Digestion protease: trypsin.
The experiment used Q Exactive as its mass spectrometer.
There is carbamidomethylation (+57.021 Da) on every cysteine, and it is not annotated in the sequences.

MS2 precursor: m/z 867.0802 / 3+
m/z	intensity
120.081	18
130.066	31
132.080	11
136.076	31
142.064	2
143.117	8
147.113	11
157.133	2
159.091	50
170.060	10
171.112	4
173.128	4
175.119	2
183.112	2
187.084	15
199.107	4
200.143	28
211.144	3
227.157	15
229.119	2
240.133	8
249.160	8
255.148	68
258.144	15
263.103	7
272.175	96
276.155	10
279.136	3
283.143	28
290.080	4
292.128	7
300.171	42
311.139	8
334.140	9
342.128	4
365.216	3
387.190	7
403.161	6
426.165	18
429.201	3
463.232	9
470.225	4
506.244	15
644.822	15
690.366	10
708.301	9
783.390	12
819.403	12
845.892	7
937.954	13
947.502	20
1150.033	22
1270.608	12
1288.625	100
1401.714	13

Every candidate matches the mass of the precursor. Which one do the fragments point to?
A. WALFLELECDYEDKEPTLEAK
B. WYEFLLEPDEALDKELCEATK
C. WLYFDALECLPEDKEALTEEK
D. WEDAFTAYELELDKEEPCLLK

Choice C, WLYFDALECLPEDKEALTEEK.

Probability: 99%
Assigned peaks: 120.081 = imm(F), 130.066 = y2-NH3++, 136.076 = imm(Y), 147.113 = y1+, 159.091 = imm(W), 211.144 = internal LP, 258.144 = y2-H2O+, 263.103 = internal FD, 272.175 = a2+, 276.155 = y2+, 283.143 = internal YF-CO, 290.080 = internal EC, 300.171 = b2+, 311.139 = internal YF, 334.140 = internal FDA, 342.128 = internal PED, 387.190 = y3-H2O+, 403.161 = internal LEC, 426.165 = internal YFD, 463.232 = b3+, 470.225 = internal PEDK, 506.244 = y4+, 644.822 = y11++, 690.366 = y6+, 819.403 = y7+, 845.892 = y14++, 937.954 = y16++, 947.502 = y8+, 1270.608 = y11-H2O+, 1288.625 = y11+, 1401.714 = y12+